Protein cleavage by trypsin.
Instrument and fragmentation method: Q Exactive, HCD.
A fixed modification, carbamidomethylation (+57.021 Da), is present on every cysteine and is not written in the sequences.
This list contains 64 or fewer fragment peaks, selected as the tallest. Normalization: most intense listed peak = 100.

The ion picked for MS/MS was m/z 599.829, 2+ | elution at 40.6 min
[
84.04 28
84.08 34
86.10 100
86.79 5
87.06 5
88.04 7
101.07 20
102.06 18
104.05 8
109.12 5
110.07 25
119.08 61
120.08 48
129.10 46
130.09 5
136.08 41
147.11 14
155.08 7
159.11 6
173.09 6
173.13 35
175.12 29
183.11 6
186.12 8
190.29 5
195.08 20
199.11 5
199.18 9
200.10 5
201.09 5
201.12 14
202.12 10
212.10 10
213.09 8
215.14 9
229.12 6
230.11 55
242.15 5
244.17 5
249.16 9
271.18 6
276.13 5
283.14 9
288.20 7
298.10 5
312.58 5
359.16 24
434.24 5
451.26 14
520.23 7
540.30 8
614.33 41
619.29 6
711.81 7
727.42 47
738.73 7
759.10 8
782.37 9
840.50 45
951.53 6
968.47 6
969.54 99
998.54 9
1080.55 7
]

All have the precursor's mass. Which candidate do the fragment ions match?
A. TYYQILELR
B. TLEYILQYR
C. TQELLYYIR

C. Ion types: b and y; matched: 2 for A, 2 for B and 9 for C.

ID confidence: confident
Fragment ions:
y1: 175.12
y2: 288.20
y3: 451.26
y4: 614.33
y5: 727.42
y6: 840.50
y7: 969.54
b2: 230.11
b3: 359.16
y2-NH3: 271.18
y3-NH3: 434.24
y7-H2O: 951.53
y8-H2O²⁺: 540.30
b2-H2O: 212.10
b2-NH3: 213.09
a2: 202.12
immonium E-H2O: 84.04
immonium L/I: 86.10
immonium Q: 101.07
immonium E: 102.06
immonium Y: 136.08